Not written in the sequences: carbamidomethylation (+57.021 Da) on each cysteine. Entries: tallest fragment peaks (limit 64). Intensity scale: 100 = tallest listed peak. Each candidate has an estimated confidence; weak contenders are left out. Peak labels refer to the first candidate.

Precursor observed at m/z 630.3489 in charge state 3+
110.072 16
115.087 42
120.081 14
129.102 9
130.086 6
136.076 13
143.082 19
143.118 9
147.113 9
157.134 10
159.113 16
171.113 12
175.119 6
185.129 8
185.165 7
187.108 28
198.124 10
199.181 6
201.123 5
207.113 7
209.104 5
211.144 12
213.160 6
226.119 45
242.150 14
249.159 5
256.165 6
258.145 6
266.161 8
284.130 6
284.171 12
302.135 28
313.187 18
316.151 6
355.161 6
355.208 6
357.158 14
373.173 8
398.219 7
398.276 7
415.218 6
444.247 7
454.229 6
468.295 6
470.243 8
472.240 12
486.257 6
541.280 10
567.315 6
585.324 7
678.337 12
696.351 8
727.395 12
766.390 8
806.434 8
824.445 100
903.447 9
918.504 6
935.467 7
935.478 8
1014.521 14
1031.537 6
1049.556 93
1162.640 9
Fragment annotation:
y7: 824.45
y9: 1049.56
internal PQ: 226.12
a2: 115.09
internal SDV: 302.14
b2: 143.08
b4: 313.19
immonium H: 110.07
internal QL: 242.15
internal QPM: 357.16
internal LP: 211.14
y2: 284.17
internal LG: 171.11
internal PMQLAH: 678.34
b8: 727.40
internal PMQLA: 541.28
internal PQ-CO: 198.12
internal AL-CO: 157.13
internal LG-CO: 143.12
b12: 1162.64
y1: 147.11
y1-H2O: 129.10
internal GLSD: 373.17
y2-H2O: 266.16
internal AL: 185.13
y8-NH3: 935.48
internal PMQL: 470.24
internal VL-CO: 185.17
internal LSD: 316.15
y3: 355.21
b3: 256.17
internal VL: 213.16
internal LSDV: 415.22
y4: 468.30
internal GLS: 258.15
y1-NH3: 130.09
internal LS: 201.12
internal AH: 209.10
Peptide: AALGLSDVLPQPMQLAHK
P(correct): 99%
Modified residues: none
Molecular formula: C84H141N23O24S
Theoretical neutral mass: 1888.0241 Da
Precursor mass error: +0.4 ppm
Share of listed intensity explained: 73%
Order taken from the database: L5-V8, P10-Q11, M13-Q14

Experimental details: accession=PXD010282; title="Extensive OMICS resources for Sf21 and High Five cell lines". The study's record names Spodoptera frugiperda and Trichoplusia ni. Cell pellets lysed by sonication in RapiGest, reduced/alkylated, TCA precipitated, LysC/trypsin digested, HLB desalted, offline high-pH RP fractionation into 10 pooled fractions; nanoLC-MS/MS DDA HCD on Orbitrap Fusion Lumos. Conditions of this sample: strain: Sf21; material: cells; extract: tryptic peptides, high pH reversed-phase prefractionated; method: MaxQuant Andromeda peak list, HCD FTMS. For digestion, trypsin was used. The software merged each recognised isotope cluster into one peak at charge 1.